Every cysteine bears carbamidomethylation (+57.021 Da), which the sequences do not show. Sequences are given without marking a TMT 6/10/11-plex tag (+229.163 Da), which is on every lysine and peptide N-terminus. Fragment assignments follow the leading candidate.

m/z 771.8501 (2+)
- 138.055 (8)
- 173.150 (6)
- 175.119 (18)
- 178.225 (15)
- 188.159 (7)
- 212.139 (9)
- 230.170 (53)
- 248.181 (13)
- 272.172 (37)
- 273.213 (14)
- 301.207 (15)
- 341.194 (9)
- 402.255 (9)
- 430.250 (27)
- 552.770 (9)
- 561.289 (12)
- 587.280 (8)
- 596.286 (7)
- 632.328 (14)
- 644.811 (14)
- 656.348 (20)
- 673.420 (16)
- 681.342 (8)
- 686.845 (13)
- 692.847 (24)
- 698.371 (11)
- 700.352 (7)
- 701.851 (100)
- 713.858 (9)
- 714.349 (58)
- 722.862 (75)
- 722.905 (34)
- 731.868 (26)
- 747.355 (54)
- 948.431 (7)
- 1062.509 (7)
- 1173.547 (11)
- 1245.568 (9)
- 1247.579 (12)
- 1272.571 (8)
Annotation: 175.119: y1, 272.172: y2, 301.207: b1, 430.250: b2, 561.289: b3, 632.328: b4, 747.355: b5, 948.431: b7, 552.770: b8(2+), 341.194: y3-98, 698.371: y6-98, 1173.547: b9-98, 587.280: b9-98(2+), 273.213: a1, 402.255: a2, 722.862: prec-98(2+), 230.170: cleaved tag
Best hit: AEMADSNRS[Phospho]PR
Certainty: 99%
Not ruled out: nothing close
Molecular formula: C55[13C]4H101N19[15N]O24PS; Theoretical neutral mass: 1541.6860 Da; Precursor mass error: -0.3 ppm; Share of listed intensity explained: 47%; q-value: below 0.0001; Source protein: DNA (cytosine-5)-methyltransferase 1 (Dnmt1, P13864); Position in protein: 117-127; Protein's organism: Mus musculus; Order not shown by the fragments: S6-N7

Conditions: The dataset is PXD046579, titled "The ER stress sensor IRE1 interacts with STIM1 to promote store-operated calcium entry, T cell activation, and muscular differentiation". Material from Mus musculus was analysed. Conditions of this sample: strain: mouse embryonic fibroblasts; material: cells; medium: 25 mM glucose medium; extract: Fe-NTA phosphopeptide enrichment; mixed genotypes: IRE1 knockout and IRE1 knockout with IRE1-HA re-expression. The digestion used trypsin. These are HCD spectra acquired on Orbitrap Fusion Lumos.